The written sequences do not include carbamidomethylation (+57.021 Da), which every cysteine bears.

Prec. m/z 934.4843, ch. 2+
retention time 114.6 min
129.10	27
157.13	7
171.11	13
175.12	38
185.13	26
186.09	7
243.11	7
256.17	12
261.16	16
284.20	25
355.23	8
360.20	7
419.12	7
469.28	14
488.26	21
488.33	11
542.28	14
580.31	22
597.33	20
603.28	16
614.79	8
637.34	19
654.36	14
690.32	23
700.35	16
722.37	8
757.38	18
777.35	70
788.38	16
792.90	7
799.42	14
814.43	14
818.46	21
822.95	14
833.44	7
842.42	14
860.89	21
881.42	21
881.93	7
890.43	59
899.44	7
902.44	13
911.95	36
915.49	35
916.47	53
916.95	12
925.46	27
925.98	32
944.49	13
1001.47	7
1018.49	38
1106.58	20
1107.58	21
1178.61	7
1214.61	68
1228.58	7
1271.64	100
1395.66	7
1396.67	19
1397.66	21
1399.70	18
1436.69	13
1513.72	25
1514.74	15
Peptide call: LAVANQGPVQLSSDQGQR, confident, 99%
Precursor error: -0.4 ppm; Intensity explained: 57%; Bond coverage: 14 of 17; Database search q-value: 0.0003; Measured neutral mass: 1866.954 Da; Cleavage: one end was not made by the enzyme; Residues the ladder does not order: L1-A2, P8-V9, G16-Q17
Peak identities:
a(2): 157.13
AV internal: 171.11
y(1): 175.12
b(2): 185.13
AN internal: 186.09
NQ internal: 243.11
b(3): 284.20
b(4): 355.23
y(3): 360.20
b(5): 469.28
y(4): 488.26
b(6)-17: 580.31
b(6): 597.33
y(5): 603.28
b(7)-17: 637.34
b(7): 654.36
y(6): 690.32
y(13)^2+: 700.35
y(14)^2+: 757.38
y(7): 777.35
y(15)^2+: 792.90
y(16)^2+: 842.42
y(8): 890.43
parent-17^2+: 925.98
y(9)-17: 1001.47
y(9): 1018.49
y(11): 1214.61
y(12): 1271.64
y(13): 1399.70
y(14): 1513.72

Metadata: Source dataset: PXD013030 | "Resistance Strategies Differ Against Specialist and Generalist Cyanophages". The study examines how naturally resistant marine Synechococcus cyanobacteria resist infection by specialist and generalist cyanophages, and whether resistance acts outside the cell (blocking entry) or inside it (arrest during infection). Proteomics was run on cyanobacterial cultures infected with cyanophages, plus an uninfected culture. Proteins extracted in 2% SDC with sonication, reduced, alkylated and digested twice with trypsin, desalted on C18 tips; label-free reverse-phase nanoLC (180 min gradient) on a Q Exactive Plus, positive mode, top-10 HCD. The peptides result from digestion with trypsin. MS2 fragmentation method: HCD.